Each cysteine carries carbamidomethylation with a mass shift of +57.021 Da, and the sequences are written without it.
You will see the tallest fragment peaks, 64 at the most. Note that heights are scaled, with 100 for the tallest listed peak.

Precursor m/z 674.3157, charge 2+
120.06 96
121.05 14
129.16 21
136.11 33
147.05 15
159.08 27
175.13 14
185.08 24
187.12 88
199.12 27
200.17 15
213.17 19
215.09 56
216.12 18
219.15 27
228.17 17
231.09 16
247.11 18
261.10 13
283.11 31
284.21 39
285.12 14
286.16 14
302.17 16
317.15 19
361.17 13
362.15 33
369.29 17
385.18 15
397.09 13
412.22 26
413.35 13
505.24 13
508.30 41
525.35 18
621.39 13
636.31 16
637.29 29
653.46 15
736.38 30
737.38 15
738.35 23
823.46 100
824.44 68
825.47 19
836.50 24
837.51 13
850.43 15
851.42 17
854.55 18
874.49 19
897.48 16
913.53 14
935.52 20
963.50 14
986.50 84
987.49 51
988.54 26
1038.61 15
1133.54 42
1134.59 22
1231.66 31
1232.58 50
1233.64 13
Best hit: DVFYSVEFGER
Match confidence: near certain
Modified residues: none; Chemical formula: C62H86N14O20; Precursor mass error: +1.9 ppm; Explained intensity: 51%
Peak assignments: 823.46: y7, 120.06: imm(F), 187.12: a2, 986.50: y8, 824.44: y7+i, 215.09: b2, 1232.58: y10, 1133.54: y9, 508.30: y4, 136.11: imm(Y), 362.15: b3, 736.38: y6, 637.29: y5, 412.22: y7(2+), 1134.59: y9+i, 525.35: b4, 737.38: y6+i, 175.13: y1, 361.17: y3, 1233.64: y10+i

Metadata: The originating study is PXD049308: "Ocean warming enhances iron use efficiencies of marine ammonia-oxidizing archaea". Species of origin: Nitrosopumilus maritimus SCM1. Proteins were digested with trypsin. The data come from Orbitrap Fusion. Expect fragment mass errors of up to 0.5 m/z.